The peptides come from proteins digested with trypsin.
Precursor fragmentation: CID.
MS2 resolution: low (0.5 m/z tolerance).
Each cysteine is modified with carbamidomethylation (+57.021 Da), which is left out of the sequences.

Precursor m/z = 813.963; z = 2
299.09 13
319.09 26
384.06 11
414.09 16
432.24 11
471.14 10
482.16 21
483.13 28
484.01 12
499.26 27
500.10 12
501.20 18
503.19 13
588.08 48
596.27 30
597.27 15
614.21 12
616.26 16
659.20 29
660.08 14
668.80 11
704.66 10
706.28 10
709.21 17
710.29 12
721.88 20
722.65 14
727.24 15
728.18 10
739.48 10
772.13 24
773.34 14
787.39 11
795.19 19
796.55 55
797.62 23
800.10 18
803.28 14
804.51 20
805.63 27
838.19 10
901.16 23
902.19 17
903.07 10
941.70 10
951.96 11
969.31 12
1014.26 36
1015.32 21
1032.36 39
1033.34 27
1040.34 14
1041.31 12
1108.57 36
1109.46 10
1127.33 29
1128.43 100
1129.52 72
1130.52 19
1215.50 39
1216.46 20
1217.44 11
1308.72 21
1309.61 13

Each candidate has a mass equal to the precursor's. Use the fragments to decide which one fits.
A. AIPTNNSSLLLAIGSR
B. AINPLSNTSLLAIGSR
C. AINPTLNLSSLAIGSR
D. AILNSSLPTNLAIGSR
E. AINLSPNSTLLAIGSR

Option E.

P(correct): 99%
Identified fragments: 319.09: y3, 432.24: y4, 503.19: y5, 616.26: y6, 1128.43: y11, 1215.50: y12, 721.88: y14(2+), 299.09: b3, 499.26: b5, 596.27: b6, 710.29: b7, 1308.72: b13, 482.16: b5-17, 471.14: a5, 597.27: b6 13C, 1129.52: y11 13C, 1216.46: y12 13C, 1309.61: b13 13C